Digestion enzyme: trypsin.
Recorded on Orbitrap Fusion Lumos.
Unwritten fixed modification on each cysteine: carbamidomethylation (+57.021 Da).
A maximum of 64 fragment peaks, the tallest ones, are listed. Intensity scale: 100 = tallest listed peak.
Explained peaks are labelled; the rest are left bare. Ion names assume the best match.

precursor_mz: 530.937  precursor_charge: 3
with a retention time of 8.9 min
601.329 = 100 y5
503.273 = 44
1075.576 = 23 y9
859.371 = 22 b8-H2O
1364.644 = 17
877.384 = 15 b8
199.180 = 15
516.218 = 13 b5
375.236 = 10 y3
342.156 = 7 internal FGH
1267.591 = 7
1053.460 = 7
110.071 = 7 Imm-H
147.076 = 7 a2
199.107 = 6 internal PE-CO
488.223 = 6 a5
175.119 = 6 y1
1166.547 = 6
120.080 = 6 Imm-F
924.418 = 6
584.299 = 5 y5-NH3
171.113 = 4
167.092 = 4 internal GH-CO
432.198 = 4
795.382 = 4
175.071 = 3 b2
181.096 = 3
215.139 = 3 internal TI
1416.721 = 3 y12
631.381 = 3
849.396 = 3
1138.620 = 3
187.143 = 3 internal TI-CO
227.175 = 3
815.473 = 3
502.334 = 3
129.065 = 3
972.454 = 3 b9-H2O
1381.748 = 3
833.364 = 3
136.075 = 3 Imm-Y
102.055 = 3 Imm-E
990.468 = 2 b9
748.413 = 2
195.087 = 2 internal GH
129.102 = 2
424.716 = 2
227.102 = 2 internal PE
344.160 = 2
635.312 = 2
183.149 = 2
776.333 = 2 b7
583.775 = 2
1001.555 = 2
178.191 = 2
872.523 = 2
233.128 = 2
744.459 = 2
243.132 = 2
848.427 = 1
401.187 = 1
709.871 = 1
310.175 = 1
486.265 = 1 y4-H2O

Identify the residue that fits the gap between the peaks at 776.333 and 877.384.
Gap: 101.051 | Match: threonine (T) | Residue mass: 101.048

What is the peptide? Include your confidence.
1) SSFGHPYTIPESLR | 0.98

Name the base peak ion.
m/z 601.329 is labelled y5, which refers to the last 5 residues (PESLR), charge 1+.

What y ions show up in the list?
y1, y3, y5, y9 and y12.

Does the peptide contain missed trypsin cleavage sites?
None present.